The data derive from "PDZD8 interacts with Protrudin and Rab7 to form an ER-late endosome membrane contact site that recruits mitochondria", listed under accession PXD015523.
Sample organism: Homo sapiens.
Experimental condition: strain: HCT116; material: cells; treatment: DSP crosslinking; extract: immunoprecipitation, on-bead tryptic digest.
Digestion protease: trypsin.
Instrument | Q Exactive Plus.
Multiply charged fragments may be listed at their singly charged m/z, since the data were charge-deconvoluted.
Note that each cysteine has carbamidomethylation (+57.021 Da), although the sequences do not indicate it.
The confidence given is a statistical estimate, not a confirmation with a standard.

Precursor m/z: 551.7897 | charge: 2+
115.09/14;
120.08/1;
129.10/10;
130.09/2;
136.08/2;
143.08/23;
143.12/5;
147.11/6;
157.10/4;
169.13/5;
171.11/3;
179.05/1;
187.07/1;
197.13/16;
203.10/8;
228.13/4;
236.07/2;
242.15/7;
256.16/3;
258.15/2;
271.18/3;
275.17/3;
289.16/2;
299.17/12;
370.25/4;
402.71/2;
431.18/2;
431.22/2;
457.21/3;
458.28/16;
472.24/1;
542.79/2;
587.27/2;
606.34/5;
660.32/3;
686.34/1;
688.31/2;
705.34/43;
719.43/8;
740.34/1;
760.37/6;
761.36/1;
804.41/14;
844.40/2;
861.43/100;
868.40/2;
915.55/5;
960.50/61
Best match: AALSENEQLK - very likely, 95%
Molecular formula: C46H79N13O18; Calculated monoisotopic mass: 1101.5666 Da; Backbone bonds with an ion: 4 of 9
Assignments: 147.11 y1 | 960.50 y8 | 143.08 b2 | 256.16 b3 | 472.24 b5 | 129.10 y1-H2O | 130.09 y1-NH3 | 370.25 y3-H2O | 115.09 a2 | 542.79 precursor-H2O++